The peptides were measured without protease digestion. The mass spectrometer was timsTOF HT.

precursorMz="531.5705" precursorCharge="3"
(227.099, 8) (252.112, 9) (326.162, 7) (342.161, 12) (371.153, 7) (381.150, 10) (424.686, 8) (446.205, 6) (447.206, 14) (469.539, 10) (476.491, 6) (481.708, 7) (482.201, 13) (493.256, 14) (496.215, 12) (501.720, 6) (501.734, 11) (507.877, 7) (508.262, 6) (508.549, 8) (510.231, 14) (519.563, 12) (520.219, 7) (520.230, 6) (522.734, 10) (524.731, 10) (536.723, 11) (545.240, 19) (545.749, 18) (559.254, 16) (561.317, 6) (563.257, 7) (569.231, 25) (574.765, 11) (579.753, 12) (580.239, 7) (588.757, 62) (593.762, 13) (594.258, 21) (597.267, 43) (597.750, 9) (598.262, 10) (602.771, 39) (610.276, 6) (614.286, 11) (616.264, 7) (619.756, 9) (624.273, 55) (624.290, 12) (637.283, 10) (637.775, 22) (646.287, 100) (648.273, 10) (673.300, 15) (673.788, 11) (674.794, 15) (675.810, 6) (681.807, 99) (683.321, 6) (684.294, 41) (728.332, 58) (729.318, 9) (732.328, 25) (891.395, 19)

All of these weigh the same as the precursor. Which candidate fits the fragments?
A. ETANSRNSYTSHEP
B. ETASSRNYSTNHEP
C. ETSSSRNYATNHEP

B

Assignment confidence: high
Explained peaks:
- b4-H2O, 371.153
- int(NHE), 381.150
- b8-H2O 2+, 446.205
- int(TNHE), 482.201
- y4, 496.215
- y9 2+, 559.254
- y5-NH3, 580.239
- y10-H2O 2+, 593.762
- y10-NH3 2+, 594.258
- y5, 597.267
- b11-NH3 2+, 597.750
- y10 2+, 602.771
- b6-H2O, 614.286
- y11-H2O 2+, 637.283
- y11-NH3 2+, 637.775
- y11 2+, 646.287
- b12 2+, 674.794
- y12 2+, 681.807
- y6, 684.294
- b7-H2O, 728.332
- b7-NH3, 729.318
- y13 2+, 732.328
- b8-H2O, 891.395